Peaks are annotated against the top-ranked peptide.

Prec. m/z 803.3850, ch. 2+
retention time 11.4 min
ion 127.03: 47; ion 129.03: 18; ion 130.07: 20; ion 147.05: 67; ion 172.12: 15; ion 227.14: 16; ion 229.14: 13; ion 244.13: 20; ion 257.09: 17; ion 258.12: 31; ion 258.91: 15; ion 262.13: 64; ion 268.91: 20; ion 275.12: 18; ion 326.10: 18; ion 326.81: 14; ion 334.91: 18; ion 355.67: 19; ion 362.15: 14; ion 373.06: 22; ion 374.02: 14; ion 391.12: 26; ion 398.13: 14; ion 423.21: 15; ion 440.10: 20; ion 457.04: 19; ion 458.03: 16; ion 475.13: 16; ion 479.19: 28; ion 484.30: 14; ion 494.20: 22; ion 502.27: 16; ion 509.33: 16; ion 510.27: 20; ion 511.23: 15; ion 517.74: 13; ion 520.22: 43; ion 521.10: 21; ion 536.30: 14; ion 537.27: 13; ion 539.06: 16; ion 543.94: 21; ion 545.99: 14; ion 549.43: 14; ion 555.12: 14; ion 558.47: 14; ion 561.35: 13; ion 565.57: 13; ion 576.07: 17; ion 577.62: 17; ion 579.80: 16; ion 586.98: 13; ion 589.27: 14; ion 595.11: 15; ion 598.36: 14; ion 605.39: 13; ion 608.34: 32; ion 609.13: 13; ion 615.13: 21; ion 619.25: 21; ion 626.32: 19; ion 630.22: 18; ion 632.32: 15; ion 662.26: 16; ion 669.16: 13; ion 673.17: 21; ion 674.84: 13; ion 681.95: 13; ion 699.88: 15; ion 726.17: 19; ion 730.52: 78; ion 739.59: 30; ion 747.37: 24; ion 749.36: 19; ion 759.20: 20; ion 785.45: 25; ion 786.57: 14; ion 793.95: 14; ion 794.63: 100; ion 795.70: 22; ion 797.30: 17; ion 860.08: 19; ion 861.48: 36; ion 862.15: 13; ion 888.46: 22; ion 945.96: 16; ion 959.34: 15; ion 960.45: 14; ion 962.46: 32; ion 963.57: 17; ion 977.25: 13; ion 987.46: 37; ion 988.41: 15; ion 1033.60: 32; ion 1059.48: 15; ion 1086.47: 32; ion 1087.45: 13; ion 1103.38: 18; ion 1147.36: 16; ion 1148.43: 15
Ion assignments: 147.05 = y1, 262.13 = y2, 391.12 = y3, 520.22 = y4, 619.25 = y5, 681.95 = y11^2, 244.13 = b2, 630.22 = b5, 888.46 = b7, 987.46 = b8, 1086.47 = b9, 608.34 = b10^2, 730.52 = b12^2, 130.07 = y1-NH3, 227.14 = b2-NH3, 484.30 = b4-NH3, 794.63 = p-H2O^2, 988.41 = b8 isotope
First choice: SRKEEEEVVEEDK
Confidence: 0.99
Could also be: none in contention
PTMs: none
Monoisotopic mass: 1604.7530 Da
Precursor error: +1.5 ppm
Matched intensity: 30%
Cleavages seen: 8 of 12
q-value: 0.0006
Taxon: Saccharomyces cerevisiae
Order not shown by the fragments: S1-R2, K3-E5

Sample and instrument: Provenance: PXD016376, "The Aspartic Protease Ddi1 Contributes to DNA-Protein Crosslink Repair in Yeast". Derived from Saccharomyces cerevisiae. Sample details: material: chromatin fraction. The digest was prepared with trypsin. Tandem mass spectra were obtained on Orbitrap Fusion by means of HCD fragmentation. Fragment tolerance: 0.5 m/z.